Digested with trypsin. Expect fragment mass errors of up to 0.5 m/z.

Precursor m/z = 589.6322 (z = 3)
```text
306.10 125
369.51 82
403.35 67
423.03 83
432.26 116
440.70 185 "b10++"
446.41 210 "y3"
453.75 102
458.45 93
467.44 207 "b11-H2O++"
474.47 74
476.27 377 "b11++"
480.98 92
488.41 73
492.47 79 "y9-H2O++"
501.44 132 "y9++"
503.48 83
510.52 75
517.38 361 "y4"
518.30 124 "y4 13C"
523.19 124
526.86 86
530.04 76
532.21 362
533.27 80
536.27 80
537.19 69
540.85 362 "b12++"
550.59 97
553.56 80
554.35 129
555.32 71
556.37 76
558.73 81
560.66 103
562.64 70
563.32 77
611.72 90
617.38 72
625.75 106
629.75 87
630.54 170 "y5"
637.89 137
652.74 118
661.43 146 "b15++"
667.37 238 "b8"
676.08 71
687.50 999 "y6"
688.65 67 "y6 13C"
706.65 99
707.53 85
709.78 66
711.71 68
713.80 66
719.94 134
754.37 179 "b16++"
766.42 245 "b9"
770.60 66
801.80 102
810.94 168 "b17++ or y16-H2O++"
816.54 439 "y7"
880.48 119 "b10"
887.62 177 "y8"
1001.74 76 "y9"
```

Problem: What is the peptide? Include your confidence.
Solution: AGGHGTGEVNAEGLAWLK, probability 0.99

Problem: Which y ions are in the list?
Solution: y3, y4, y5, y6, y7, y8 and y9.

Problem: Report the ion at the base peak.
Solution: m/z 687.50 = y6; the last 6 residues (GLAWLK), charge 1+.

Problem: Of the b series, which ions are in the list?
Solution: b8, b9, b10, b11, b12, b15 and b16.

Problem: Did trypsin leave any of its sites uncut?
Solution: No missed sites.